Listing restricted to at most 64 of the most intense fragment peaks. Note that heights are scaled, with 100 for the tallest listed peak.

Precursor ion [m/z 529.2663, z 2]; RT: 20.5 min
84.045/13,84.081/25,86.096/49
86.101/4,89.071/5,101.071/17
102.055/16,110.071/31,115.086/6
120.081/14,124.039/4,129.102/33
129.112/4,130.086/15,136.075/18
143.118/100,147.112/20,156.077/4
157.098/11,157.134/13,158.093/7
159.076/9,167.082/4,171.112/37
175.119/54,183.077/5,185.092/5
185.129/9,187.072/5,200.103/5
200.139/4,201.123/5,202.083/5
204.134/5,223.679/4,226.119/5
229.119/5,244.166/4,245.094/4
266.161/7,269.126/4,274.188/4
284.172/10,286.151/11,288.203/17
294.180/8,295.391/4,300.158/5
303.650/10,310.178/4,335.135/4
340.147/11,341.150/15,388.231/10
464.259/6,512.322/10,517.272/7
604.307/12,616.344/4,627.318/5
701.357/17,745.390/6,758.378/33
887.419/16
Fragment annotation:
- y1 +R, 175.119
- y2 +V, 274.188
- y3 +N, 388.231
- y4 +E, 517.272
- y5 +S, 604.307
- y6 +P, 701.357
- y7 +G, 758.378
- y8 +E, 887.419
- b2 +AV, 171.112
- b3 +E, 300.158
- y1-NH3, 158.093
- a2, 143.118
- Imm-E-H2O, 84.045
- Imm-E, 102.055
- Imm-R, 129.112
Sequence: AVEGPSENVR
Reliability: very high, 99%
Modified residues: none
Matched intensity: 41%
Source protein: Cytochrome b-c1 complex subunit 1, mitochondrial (UQCRC1, P31930)
Residues: 200-209
Taxon: Homo sapiens
Order not shown by the fragments: A1-V2

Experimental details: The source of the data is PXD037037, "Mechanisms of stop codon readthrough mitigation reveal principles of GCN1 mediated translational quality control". Species listed for the study: Caenorhabditis elegans and Homo sapiens. The peptides come from proteins digested with trypsin. Acquisition: HCD on Q Exactive HF.